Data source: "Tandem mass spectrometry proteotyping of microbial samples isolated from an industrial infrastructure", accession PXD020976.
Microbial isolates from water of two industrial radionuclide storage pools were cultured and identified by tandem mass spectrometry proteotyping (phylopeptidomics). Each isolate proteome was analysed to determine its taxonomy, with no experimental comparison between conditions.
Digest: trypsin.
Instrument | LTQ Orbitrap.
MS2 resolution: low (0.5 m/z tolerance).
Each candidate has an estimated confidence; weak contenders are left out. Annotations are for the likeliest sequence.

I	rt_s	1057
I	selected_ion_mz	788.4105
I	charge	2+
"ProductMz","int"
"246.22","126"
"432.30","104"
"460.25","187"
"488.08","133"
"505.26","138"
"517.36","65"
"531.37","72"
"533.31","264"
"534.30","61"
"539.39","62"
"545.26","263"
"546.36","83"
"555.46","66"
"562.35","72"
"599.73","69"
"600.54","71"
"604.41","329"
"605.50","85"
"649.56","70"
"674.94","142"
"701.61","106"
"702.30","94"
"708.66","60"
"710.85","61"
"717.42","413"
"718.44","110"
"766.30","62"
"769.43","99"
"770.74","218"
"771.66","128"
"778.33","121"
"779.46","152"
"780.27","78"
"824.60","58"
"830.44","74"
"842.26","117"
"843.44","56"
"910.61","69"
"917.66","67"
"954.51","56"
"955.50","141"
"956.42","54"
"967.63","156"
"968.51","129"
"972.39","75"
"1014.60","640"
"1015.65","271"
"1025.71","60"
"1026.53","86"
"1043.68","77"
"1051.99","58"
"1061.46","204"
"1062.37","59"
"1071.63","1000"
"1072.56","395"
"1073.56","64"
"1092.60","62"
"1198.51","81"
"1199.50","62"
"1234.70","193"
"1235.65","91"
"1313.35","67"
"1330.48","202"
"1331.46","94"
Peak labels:
246.22	y2
432.30	y4
505.26	b5
533.31	y5
545.26	b6-NH3
546.36	b6-NH3 13C
562.35	b6
604.41	y6
605.50	y6 13C
674.94	y13++
717.42	y7
718.44	y7 13C
779.46	parent-H2O++
830.44	y8
917.66	y9
954.51	b10-H2O
955.50	b10-NH3
956.42	b10-NH3 13C
1014.60	y10
1015.65	y10 13C
1025.71	b11-H2O
1026.53	b11-NH3
1043.68	b11
1071.63	y11
1072.56	y11 13C
1234.70	y12
1235.65	y12 13C
Rank 1: VGANYGPSLLATADAR (99%)
Mods: none; Chemical formula: C68H110N20O23; Mass error: +0.7 ppm; Backbone bonds with an ion: 11 of 15; Residues the ladder does not order: V1-A3, A13-D14, A15-R16